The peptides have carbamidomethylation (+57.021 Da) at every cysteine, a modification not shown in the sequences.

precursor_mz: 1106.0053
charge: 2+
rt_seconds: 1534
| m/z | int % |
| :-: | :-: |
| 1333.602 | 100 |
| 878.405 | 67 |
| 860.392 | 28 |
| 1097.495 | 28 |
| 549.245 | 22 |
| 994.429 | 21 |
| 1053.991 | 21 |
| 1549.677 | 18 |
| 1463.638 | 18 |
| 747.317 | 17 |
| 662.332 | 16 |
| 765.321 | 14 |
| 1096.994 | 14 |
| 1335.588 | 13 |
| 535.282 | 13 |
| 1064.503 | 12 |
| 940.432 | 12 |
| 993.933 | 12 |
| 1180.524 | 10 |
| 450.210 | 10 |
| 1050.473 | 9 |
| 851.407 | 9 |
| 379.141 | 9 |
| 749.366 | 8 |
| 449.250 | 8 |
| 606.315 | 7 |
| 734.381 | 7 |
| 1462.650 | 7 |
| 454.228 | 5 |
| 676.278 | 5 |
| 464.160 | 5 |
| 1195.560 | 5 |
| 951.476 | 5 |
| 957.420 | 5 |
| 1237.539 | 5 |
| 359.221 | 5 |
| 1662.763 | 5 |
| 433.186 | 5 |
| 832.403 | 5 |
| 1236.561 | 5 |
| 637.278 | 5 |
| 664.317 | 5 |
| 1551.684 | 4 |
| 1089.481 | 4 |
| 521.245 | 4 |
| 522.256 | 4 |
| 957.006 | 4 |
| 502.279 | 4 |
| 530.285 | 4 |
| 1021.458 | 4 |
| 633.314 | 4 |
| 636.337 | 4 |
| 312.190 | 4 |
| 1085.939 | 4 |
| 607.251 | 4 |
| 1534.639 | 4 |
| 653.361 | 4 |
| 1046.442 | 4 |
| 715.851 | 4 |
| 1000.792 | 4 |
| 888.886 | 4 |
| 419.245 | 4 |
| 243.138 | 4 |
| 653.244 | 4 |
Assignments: 535.282 [y5], 606.315 [y6], 734.381 [y8], 1064.503 [y12], 1236.561 [y14], 1333.602 [y15], 1462.650 [y16], 1549.677 [y17], 1662.763 [y18], 549.245 [b5], 662.332 [b6], 749.366 [b7], 878.405 [b8], 1534.639 [b16], 860.392 [b8-18], 1096.994 [precursor-18^2], 1097.495 [precursor-17^2], 379.141 [internal-CFA]
ID: IGCFALSEPGN[Deamidated]GSDAGAASTTAR
Estimated probability: 0.90
Competing matches: none in contention
Molecular formula: C90H143N27O36S; Precursor error: +2.3 ppm; Explained intensity: 54%; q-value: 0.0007; Protein match: Short-chain specific acyl-CoA dehydrogenase, mitochondrial (Acads, Q07417); Protein positions: 149-171; Measured neutral mass: 2209.996 Da; Residues the ladder does not order: I1-A5, G10-N11, G12-A15, S19-R23

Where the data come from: Biological source: Mus musculus. The study asks how macrophage metabolism and proteome are reprogrammed in two mouse models of beta-globin disorders: Berkeley sickle cell mice (Berk-ss) and beta-thalassemia mice (Hbbth3/+). Both are compared with background C57BL6/J mice. Spleen macrophages, liver macrophages and peripheral blood mononuclear cells were profiled by metabolomics and proteomics. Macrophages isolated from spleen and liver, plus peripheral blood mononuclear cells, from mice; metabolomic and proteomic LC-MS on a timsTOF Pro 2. Sample details: material: spleen macrophages; health: beta-thalassemia; genotype: Hbbth3/+ (heterozygous beta1/beta2 globin deletion). Proteins were digested with trypsin. For these measurements the instrument was timsTOF Pro 2.